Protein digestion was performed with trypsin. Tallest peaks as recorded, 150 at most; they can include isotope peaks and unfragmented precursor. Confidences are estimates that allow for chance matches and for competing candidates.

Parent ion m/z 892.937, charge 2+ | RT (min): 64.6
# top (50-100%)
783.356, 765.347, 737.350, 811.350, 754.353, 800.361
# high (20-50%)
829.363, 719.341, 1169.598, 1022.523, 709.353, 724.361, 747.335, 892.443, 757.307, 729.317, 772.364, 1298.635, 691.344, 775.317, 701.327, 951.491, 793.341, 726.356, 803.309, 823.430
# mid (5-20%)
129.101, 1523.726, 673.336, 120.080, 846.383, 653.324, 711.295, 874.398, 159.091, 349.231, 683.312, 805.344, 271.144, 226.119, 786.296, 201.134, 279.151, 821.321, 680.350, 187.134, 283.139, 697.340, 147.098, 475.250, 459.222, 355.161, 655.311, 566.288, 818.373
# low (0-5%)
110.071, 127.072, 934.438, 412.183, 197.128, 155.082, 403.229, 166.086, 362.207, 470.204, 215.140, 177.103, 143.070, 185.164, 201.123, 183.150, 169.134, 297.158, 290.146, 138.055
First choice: GFGPQEFAQVASYIDR
P(correct): 0.99
Theoretical neutral mass: 1783.8529 Da | Bonds covered: 10 of 15 | Precursor neutral mass: 1783.859 Da
Matched peaks:
120.08 → Imm-F
177.10 → a2
290.15 → y2
403.23 → y3
470.20 → b5-17
566.29 → y4
653.32 → y5
724.36 → y6
823.43 → y7
951.49 → y8
1022.52 → y9
1169.60 → y10
1298.64 → y11